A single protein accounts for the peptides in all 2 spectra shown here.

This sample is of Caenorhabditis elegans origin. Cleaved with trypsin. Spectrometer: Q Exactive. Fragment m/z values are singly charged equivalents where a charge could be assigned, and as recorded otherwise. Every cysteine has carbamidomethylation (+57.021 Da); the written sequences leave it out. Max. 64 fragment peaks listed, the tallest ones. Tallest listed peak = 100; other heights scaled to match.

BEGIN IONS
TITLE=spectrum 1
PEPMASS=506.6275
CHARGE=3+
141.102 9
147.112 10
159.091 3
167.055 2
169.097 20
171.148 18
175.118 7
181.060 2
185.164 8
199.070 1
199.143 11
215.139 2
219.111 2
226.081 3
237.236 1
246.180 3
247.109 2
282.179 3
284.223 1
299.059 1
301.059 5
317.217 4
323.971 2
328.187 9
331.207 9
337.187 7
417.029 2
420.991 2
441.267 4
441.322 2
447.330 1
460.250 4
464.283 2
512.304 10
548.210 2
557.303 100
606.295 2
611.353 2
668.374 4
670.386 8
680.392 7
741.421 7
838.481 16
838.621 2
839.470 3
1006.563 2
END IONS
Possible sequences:
1. VVEIAPAPALPEGVR	confident, 99%
Fragment matches: 557.303 = y5 | 169.097 = AP internal | 171.148 = a2 | 838.481 = y8 | 199.143 = b2 | 512.304 = b5 | 331.207 = y3 | 328.187 = b3 | 141.102 = AP-CO internal | 670.386 = y6 | 741.421 = y7 | 680.392 = b7 | 337.187 = APAP internal | 175.118 = y1 | 460.250 = y4 | 441.267 = b4 | 282.179 = IAP internal | 1006.563 = y10

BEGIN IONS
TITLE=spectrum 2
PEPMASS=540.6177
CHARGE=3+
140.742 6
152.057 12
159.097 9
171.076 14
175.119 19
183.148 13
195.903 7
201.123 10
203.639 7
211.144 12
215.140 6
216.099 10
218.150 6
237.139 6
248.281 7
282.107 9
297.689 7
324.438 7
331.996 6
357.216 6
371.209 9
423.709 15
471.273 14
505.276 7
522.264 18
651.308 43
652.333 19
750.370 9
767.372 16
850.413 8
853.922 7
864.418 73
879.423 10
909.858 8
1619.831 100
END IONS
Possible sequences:
1. RVDKLEEVEEAFR	confident, 99%
Fragment matches: 1619.831 = p | 651.308 = y5 | 175.119 = y1 | 522.264 = y4 | 879.423 = y7 | 371.209 = b3 | 750.370 = y6 | 297.689 = b5-H2O++ | 357.216 = DKL internal

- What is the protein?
  Pyruvate carboxylase 1 (pyc-1, O17732).

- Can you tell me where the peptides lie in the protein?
  RVDKLEEVEEAFR (201-213), VVEIAPAPALPEGVR (269-283).

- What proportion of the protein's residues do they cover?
  The peptides cover 28 of the 1175 residues, i.e. 2%.